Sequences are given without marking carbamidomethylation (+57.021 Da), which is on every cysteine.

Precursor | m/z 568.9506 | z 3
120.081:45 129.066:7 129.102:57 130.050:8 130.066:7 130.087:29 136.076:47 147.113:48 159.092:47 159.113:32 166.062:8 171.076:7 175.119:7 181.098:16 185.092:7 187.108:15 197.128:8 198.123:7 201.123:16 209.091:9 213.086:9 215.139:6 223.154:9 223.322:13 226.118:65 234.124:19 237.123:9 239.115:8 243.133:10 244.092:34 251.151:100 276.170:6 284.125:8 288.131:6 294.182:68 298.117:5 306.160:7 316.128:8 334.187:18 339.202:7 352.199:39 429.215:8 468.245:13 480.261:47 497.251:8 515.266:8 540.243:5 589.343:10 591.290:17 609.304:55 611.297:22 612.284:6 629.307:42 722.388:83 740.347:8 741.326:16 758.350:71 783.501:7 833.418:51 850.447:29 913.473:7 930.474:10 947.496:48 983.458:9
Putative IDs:
1. LHTYNEPQIEWFK (firm)
Mods: none
Elemental formula: C81H113N19O22
Calculated monoisotopic mass: 1703.8308 Da
Precursor error: -0.5 ppm
Bond coverage: 11 of 12
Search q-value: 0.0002
Termini: one end was not made by the enzyme
Order not fixed by the main ion series: L1-H2
Fragment assignments:
y_1 +K	147.113
y_2 +F	294.182
y_3 +W	480.261
y_4 +E	609.304
y_5 +I	722.388
y_6 +Q	850.447
y_7 +P	947.496
b_2 +LH	251.151
b_3 +T	352.199
b_4 +Y	515.266
b_5 +N	629.307
b_6 +E	758.350
b_8 +PQ	983.458
y_1-H2O	129.102
y_1-NH3	130.087
y_2-H2O	276.170
y_4-H2O	591.290
y_6-NH3	833.418
y_7-NH3	930.474
b_3-H2O	334.187
b_4-H2O	497.251
b_5-H2O	611.297
b_5-NH3	612.284
b_6-NH3	741.326
a_2	223.154
internal PQ-CO	198.123
internal IE-CO	215.139
internal PQ	226.118
internal HT	239.115
internal IE	243.133
internal NE	244.092
internal EW-H2O	298.117
internal EW	316.128
internal PQI	339.202
internal IEW	429.215
internal EPQI	468.245
immonium F	120.081
immonium Y	136.076
immonium W	159.092

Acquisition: The origin of the sample is Verticillium dahliae JR2. Recorded for this sample: strain: JR2; material: mycelium; medium: simulated xylem medium; time: 2 days; extract: GFP pull-down eluate. The protease used was trypsin. Spectra from Q Exactive HF. Peaks come from MaxQuant's processed lists, in which most multiply charged fragments are given as 1+.